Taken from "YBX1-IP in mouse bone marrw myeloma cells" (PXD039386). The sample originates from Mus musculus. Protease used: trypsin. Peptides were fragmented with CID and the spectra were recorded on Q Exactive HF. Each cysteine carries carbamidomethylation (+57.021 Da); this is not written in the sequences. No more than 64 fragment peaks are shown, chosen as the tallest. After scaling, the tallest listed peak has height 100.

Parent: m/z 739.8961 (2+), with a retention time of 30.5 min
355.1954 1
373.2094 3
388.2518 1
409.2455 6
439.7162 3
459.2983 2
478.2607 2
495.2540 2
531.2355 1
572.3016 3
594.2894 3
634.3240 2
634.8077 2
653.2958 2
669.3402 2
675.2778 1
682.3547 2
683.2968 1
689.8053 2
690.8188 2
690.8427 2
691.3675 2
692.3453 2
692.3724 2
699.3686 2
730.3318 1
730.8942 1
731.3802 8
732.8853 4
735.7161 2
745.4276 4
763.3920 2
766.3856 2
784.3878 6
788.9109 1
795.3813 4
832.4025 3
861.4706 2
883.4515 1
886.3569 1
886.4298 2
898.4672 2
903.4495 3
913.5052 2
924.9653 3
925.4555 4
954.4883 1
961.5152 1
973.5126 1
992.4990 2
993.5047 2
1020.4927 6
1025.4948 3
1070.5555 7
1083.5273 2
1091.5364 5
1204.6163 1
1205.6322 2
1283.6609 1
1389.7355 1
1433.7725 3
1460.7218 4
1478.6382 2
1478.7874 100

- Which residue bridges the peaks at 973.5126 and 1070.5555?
  The residue matching the gap of 97.0429 is proline (P), residue mass 97.0528.

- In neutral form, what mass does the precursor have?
  From (m/z − 1.00728) × 2 we get 1477.778 Da.

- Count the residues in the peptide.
  Residue count: 13.

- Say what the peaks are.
  * 388.2518 = y3
* 409.2455 = b4
* 459.2983 = y4
* 634.3240 = y11-NH3++
* 682.3547 = y12-H2O++
* 691.3675 = y12++
* 699.3686 = y6-NH3
* 730.8942 = parent-H2O++
* 731.3802 = parent-NH3++
* 763.3920 = b7
* 973.5126 = y8
* 992.4990 = a9
* 993.5047 = a9 iso1
* 1020.4927 = b9
* 1070.5555 = y9
* 1091.5364 = b10
* 1204.6163 = b11
* 1478.7874 = parent

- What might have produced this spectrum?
  PPLTPEQQEALQK, probability 0.99

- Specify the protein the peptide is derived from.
  Poly(U)-binding-splicing factor PUF60 (Puf60, Q3UEB3), residues 62 to 74.